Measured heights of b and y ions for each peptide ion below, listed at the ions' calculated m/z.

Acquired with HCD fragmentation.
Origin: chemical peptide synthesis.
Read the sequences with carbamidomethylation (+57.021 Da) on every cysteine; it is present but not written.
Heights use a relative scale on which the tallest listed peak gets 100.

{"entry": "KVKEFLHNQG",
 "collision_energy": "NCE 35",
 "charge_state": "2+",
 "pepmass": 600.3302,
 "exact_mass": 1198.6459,
 "mass_to_charge": [204.10, 228.17, 318.14, 441.76, 455.20, 485.31, 486.75, 498.78, 536.28, 562.81, 568.28, 632.38, 715.35, 745.46, 844.39, 882.52, 972.49, 996.56, 1071.56],
 "h": [32, 42, 53, 32, 90, 5, 37, 53, 26, 37, 21, 11, 32, 32, 37, 53, 100, 21, 32],
 "label": ["y2", "b2", "y3", "b7^2+", "y4", "b4", "y8^2+", "b8^2+", "y9^2+", "b9^2+", "y5", "b5", "y6", "b6", "y7", "b7", "y8", "b8", "y9"]}

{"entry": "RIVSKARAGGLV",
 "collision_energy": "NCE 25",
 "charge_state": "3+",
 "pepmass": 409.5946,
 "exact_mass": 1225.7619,
 "mass_to_charge": [118.09, 231.17, 369.26, 406.27, 456.29, 470.30, 498.81, 555.35, 643.39],
 "h": [25, 2, 2, 1, 2, 1, 23, 100, 3],
 "label": ["y1", "y2", "b3", "b7^2+", "b4", "b9^2+", "b10^2+", "b11^2+", "y7"]}

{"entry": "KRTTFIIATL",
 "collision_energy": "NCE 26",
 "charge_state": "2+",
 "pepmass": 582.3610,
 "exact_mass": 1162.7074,
 "mass_to_charge": [132.10, 233.15, 304.19, 374.23, 430.77, 466.29, 516.81, 747.45, 860.54, 931.57, 1032.62],
 "h": [11, 88, 16, 10, 34, 52, 63, 50, 74, 100, 9],
 "label": ["y1", "y2", "y3", "b6^2+", "b7^2+", "b8^2+", "b9^2+", "b6", "b7", "b8", "b9"]}

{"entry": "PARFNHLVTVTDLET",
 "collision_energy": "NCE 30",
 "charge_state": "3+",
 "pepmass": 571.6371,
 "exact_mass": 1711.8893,
 "mass_to_charge": [120.07, 249.11, 325.20, 362.19, 418.73, 468.26, 518.79, 568.32, 586.31, 618.85, 676.36, 723.37, 732.90, 797.42, 836.45, 935.52, 1351.71],
 "h": [55, 3, 2, 13, 23, 20, 19, 11, 2, 6, 100, 7, 20, 12, 4, 9, 2],
 "label": ["y1", "y2", "b3", "y3", "b7^2+", "b8^2+", "b9^2+", "b10^2+", "b5", "b11^2+", "b12^2+", "b6", "b13^2+", "b14^2+", "b7", "b8", "b12"]}

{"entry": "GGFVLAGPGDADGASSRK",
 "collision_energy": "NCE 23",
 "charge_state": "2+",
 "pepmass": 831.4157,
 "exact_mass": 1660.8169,
 "mass_to_charge": [147.11, 262.12, 361.19, 390.25, 474.27, 477.28, 530.75, 545.31, 548.32, 559.27, 594.78, 602.33, 605.34, 651.33, 700.86, 720.36, 756.40, 758.36, 774.39, 791.40, 802.90, 871.43, 906.43, 942.47, 963.45, 1057.49, 1060.50, 1117.52, 1185.55, 1188.56, 1301.64, 1400.71],
 "h": [2, 12, 28, 2, 20, 3, 3, 31, 1, 12, 18, 18, 25, 31, 12, 4, 1, 2, 5, 20, 3, 8, 2, 2, 3, 12, 56, 100, 1, 56, 23, 1],
 "label": ["y1", "b3", "b4", "y3", "b5", "y4", "y11^2+", "b6", "y5", "y12^2+", "y13^2+", "b7", "y6", "y14^2+", "y15^2+", "y7", "b9", "b17^2+", "y16^2+", "y8", "y17^2+", "b10", "y9", "b11", "y10", "b12", "y11", "y12", "b14", "y13", "y14", "y15"]}

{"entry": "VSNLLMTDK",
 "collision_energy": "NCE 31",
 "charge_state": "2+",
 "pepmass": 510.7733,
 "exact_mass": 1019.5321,
 "mass_to_charge": [147.11, 187.11, 262.14, 301.15, 363.19, 414.23, 494.23, 527.32, 607.31, 720.40, 834.44, 874.43, 921.47],
 "h": [26, 37, 24, 23, 56, 12, 71, 2, 90, 36, 77, 2, 100],
 "label": ["y1", "b2", "y2", "b3", "y3", "b4", "y4", "b5", "y5", "y6", "y7", "b8", "y8"]}

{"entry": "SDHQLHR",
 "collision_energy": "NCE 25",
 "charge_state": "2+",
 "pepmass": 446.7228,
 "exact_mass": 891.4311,
 "mass_to_charge": [175.12, 203.07, 277.16, 312.18, 340.13, 345.69, 403.21, 425.26, 468.18, 553.32, 581.27, 690.38, 718.33],
 "h": [18, 2, 4, 12, 11, 100, 11, 17, 11, 24, 8, 8, 6],
 "label": ["y1", "b2", "y4^2+", "y2", "b3", "y5^2+", "y6^2+", "y3", "b4", "y4", "b5", "y5", "b6"]}

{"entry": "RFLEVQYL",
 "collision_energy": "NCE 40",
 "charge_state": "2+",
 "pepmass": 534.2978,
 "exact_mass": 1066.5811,
 "mass_to_charge": [132.10, 295.17, 304.18, 417.26, 546.30, 645.37, 773.43, 936.49],
 "h": [19, 20, 3, 11, 100, 52, 60, 4],
 "label": ["y1", "y2", "b2", "b3", "b4", "b5", "b6", "b7"]}

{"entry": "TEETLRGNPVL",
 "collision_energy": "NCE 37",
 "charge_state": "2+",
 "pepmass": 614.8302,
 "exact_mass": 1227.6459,
 "mass_to_charge": [132.10, 231.10, 328.22, 360.14, 451.22, 499.75, 655.39, 730.37, 787.39, 869.52, 901.44, 998.56],
 "h": [5, 26, 6, 5, 12, 3, 4, 4, 5, 8, 100, 23],
 "label": ["y1", "b2", "y3", "b3", "b8^2+", "b9^2+", "y6", "b6", "b7", "y8", "b8", "y9"]}

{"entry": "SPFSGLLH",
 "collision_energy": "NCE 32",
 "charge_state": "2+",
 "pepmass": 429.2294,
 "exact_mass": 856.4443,
 "mass_to_charge": [156.08, 185.09, 269.16, 332.16, 382.24, 385.71, 439.27, 526.30, 673.37, 770.42],
 "h": [100, 22, 29, 7, 2, 20, 14, 36, 31, 2],
 "label": ["y1", "b2", "y2", "b3", "y3", "y7^2+", "y4", "y5", "y6", "y7"]}

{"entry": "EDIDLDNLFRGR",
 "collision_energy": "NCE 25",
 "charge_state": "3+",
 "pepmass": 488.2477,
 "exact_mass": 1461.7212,
 "mass_to_charge": [245.08, 381.72, 439.24, 495.78, 553.29, 609.83, 667.35],
 "h": [5, 12, 29, 39, 100, 22, 6],
 "label": ["b2", "y6^2+", "y7^2+", "y8^2+", "y9^2+", "y10^2+", "y11^2+"]}